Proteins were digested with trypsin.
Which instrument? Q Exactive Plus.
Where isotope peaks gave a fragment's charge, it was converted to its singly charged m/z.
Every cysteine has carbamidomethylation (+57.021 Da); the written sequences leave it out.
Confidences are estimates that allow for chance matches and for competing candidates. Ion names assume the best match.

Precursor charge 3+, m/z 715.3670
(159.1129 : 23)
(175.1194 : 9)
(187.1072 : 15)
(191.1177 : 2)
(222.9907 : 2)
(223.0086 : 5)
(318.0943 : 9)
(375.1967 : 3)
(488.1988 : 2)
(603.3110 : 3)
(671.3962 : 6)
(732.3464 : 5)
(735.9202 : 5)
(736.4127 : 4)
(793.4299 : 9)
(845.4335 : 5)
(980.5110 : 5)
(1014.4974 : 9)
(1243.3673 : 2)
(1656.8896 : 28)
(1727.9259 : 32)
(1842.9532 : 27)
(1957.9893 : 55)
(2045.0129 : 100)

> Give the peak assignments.
- 159.1129: a2
- 175.1194: y1
- 187.1072: b2
- 318.0943: int SDD
- 375.1967: y3
- 488.1988: b5
- 603.3110: y5
- 671.3962: y11^2+
- 732.3464: y6
- 735.9202: y12^2+
- 793.4299: y13^2+
- 845.4335: y7
- 1014.4974: y18-NH3^2+
- 1656.8896: y14
- 1727.9259: y15
- 1842.9532: y16
- 1957.9893: y17
- 2045.0129: y18

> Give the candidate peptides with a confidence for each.
VSDDAADELRKVLEEVAER [confident]

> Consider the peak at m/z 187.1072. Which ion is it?
m/z 187.1072, ion b2, the first 2 residues (VS), charge 1+.

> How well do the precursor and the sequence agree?
The m/z should be 715.3658 in theory, so the error is +1.6 ppm.